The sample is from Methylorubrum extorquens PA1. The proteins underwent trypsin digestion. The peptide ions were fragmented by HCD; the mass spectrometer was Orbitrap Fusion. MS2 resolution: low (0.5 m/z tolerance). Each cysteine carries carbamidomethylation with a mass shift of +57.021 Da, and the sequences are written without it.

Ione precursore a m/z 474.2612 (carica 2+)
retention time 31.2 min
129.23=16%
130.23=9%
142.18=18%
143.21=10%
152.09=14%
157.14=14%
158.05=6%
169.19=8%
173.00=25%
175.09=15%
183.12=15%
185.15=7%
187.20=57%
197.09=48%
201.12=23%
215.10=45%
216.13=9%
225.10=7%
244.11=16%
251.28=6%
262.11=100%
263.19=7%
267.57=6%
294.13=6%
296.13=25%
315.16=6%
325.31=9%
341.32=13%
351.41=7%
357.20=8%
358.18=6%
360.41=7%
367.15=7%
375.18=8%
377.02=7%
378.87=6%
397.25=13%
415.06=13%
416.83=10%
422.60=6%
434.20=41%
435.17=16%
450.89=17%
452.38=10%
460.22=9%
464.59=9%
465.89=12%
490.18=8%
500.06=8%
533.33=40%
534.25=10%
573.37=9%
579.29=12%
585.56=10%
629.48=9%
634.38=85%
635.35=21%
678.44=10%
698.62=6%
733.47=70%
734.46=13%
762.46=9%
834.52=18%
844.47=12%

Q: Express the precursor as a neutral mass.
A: Using (m/z − 1.00728) × 2, the mass is 946.508 Da.

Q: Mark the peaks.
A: 175.09: y1+, 262.11: y2+, 377.02: y3+, 434.20: y4+, 533.33: y5+, 634.38: y6+, 733.47: y7+, 367.15: y7++, 834.52: y8+, 215.10: b2+, 415.06: b4+, 157.14: y1-H2O+, 244.11: y2-H2O+, 197.09: b2-H2O+, 296.13: b3-H2O+, 397.25: b4-H2O+, 187.20: a2+, 435.17: y4+ isotope, 534.25: y5+ isotope, 635.35: y6+ isotope, 734.46: y7+ isotope

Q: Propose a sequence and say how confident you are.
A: LTVTVGDSR (very high)